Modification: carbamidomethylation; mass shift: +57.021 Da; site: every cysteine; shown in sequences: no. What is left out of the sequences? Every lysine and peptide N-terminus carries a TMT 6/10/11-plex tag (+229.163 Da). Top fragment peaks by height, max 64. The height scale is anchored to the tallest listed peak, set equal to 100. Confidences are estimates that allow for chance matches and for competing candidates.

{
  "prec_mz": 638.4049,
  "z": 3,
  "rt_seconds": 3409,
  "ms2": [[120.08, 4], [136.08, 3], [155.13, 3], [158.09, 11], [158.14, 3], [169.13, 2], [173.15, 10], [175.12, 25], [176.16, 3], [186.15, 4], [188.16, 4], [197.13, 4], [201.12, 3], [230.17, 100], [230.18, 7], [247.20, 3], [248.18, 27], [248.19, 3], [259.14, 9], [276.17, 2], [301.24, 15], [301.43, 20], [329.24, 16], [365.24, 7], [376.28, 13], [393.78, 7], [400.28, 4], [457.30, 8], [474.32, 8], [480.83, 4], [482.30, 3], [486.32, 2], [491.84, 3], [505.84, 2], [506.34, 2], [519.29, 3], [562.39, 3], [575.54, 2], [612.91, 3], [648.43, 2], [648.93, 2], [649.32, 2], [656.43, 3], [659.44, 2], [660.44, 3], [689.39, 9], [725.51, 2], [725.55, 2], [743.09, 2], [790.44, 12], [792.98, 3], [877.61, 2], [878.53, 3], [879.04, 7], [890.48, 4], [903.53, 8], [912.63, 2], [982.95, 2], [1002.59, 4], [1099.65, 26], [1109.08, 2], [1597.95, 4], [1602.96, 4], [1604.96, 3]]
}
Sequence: VAGKPVLTAVSGVTR, almost certain, 99%
Mods: only the fixed ones
Chemical formula: C80[13C]8H155N21[15N]2O23
Theoretical neutral mass: 1912.1875 Da
Error: +2.8 ppm
Protein: Zinc finger CCCH domain-containing protein 11A (Zc3h11a, Q6NZF1)
Organism: Mus musculus
Interpreted peaks: 158.09 -> y1-NH3 | 175.12 -> y1 | 230.17 -> intact tag | 259.14 -> y2-NH3 | 276.17 -> y2 | 301.24 -> a1 | 329.24 -> b1 | 400.28 -> b2 | 457.30 -> b3 | 482.30 -> internal-PVLTA | 486.32 -> internal-AGK | 505.84 -> b6 2+ | 506.34 -> b6 2+ 13C | 519.29 -> y5 | 562.39 -> b7 2+ | 612.91 -> b8 2+ | 648.43 -> b9 2+ | 648.93 -> b9 2+ 13C | 689.39 -> y7 | 790.44 -> y8 | 792.98 -> y14 2+ | 903.53 -> y9 | 1002.59 -> y10 | 1099.65 -> y11

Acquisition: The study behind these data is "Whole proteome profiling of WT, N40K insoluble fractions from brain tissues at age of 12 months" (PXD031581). In terms of species, the sample is from Mus musculus. Recorded for this sample: run type: fraction series; material: hippocampus; time: 12 months of age; extract: RIPA-insoluble fraction (8 M urea, 2% SDS); tmt mix: wild type and N40K transgenic; fraction: 35. The proteins underwent trypsin digestion. Instrument: Q Exactive HF, HCD.